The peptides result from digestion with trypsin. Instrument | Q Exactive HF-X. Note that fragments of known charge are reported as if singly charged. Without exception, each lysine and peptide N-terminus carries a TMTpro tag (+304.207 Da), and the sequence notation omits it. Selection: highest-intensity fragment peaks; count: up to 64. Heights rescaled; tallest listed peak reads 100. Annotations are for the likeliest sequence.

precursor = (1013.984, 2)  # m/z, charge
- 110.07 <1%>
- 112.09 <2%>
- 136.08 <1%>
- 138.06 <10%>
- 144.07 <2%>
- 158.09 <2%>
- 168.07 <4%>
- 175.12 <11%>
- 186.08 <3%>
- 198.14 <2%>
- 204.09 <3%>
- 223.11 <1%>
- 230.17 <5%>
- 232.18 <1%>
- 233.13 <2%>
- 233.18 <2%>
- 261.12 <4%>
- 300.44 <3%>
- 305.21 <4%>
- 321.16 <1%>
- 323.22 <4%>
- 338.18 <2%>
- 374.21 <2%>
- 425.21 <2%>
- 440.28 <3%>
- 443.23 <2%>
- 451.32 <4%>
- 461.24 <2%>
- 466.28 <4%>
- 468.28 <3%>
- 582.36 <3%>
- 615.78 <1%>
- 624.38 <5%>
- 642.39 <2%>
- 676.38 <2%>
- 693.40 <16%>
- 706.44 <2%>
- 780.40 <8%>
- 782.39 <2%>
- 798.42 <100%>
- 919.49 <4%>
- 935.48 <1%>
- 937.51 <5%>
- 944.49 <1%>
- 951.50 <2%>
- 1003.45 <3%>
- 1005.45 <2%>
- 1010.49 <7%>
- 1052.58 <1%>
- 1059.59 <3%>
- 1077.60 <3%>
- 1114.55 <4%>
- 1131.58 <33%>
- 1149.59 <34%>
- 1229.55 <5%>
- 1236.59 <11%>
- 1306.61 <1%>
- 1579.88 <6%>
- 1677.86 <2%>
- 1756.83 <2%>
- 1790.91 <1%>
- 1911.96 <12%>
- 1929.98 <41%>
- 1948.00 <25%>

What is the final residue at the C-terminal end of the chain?
Arginine, R.

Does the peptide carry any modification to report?
Affirmative: phosphorylation on S3.

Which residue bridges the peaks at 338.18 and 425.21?
The spacing of 87.03 matches serine (S), whose residue mass is 87.03.

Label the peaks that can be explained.
798.42 -> y(6); 1131.58 -> b(7)-98; 693.40 -> b(3)-98; 175.12 -> y(1); 1236.59 -> y(10); 780.40 -> y(6)-18; 1010.49 -> y(8); 624.38 -> b(2); 1229.55 -> b(7); 919.49 -> b(5)-98; 305.21 -> cleaved tag; 261.12 -> internal-PY; 468.28 -> b(1); 440.28 -> a(1); 233.13 -> internal-PY-28; 338.18 -> y(2); 374.21 -> internal-PYL; 425.21 -> y(3); 112.09 -> imm. R-17; 158.09 -> y(1)-17; 461.24 -> internal-PYLS; 321.16 -> y(2)-17; 136.08 -> imm. Y

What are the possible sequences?
YRS[Phospho]PEPDPYLSYR - 0.99